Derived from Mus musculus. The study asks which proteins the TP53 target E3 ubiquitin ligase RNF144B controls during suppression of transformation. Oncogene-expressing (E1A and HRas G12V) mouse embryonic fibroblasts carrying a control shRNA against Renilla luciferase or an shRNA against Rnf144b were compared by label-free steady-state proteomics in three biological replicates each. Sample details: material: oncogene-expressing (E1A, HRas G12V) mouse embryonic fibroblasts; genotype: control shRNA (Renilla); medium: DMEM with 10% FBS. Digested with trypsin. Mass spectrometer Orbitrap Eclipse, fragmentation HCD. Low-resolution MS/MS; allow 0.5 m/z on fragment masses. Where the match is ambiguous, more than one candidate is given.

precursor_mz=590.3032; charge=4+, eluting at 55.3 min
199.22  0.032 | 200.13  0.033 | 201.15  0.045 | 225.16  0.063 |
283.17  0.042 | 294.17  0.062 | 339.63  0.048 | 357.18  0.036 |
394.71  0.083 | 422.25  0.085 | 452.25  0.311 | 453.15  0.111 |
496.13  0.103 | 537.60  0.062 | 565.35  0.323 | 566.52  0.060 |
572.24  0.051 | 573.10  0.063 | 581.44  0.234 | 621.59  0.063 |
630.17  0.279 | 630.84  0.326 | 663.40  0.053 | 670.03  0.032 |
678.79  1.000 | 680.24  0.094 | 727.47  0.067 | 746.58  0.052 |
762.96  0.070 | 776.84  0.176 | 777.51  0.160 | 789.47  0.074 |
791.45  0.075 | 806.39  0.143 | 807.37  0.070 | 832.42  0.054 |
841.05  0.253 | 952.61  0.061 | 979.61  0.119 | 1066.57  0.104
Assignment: SHLQDNIQHADPPVQILYNR, very high, 99%
Modifications: none
Calculated mass: 2357.1876 Da
Error: -1.7 ppm
Bond coverage: 11 of 19
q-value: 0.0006
Species: Mus musculus
Observed mass: 2357.184 Da
Fragment matches:
* 678.79 = b12++
* 565.35 = y4
* 452.25 = y3
* 630.17 = b11++
* 841.05 = b15++
* 581.44 = b5
* 776.84 = b14++
* 806.39 = y6
* 453.15 = y3 M+1
* 791.45 = b7-NH3
* 789.47 = y6-NH3
* 807.37 = y6 M+1
* 727.47 = b13++
* 225.16 = b2
* 573.10 = b10++
* 537.60 = b9++
* 566.52 = y4 M+1
* 283.17 = y4++
* 670.03 = b12-H2O++